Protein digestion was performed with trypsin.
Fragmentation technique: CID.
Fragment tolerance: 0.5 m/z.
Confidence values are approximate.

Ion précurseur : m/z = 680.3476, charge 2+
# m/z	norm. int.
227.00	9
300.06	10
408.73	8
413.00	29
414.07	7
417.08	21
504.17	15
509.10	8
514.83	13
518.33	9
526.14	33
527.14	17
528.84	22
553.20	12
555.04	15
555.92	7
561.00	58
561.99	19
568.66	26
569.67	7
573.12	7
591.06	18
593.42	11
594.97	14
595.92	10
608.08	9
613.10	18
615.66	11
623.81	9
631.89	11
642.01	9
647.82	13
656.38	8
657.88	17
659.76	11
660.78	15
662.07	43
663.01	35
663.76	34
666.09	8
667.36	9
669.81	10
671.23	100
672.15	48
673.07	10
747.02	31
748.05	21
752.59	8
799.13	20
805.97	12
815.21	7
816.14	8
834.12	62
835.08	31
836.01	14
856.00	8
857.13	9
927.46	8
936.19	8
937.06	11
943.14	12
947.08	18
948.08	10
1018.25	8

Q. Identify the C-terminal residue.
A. It is arginine (R).

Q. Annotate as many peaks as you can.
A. 417.08 (y4) | 504.17 (y5 +S) | 561.00 (y6 +G) | 747.02 (y8 +AD) | 834.12 (y9 +S) | 947.08 (y10 +L) | 1018.25 (y11 +A) | 623.81 (y13++ +ID) | 227.00 (b2 +II) | 413.00 (b4 +DA) | 526.14 (b5 +L) | 613.10 (b6 +S) | 799.13 (b8 +AD) | 943.14 (b10 +GS) | 816.14 (y9-H2O) | 509.10 (b5-NH3) | 594.97 (b6-H2O) | 666.09 (b7-H2O) | 671.23 (parent-H2O++) | 414.07 (b4 isotope) | 561.99 (y6 isotope) | 835.08 (y9 isotope) | 948.08 (y10 isotope)

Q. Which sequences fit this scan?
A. IIDALSADGSGGQR (prob. 99%)

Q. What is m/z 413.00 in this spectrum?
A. m/z 413.00, ion b4, the first 4 residues (IIDA), charge 1+.

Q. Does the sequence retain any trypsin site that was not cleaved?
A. There are none.

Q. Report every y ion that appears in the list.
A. y4, y5, y6, y8, y9, y10, y11 and y13.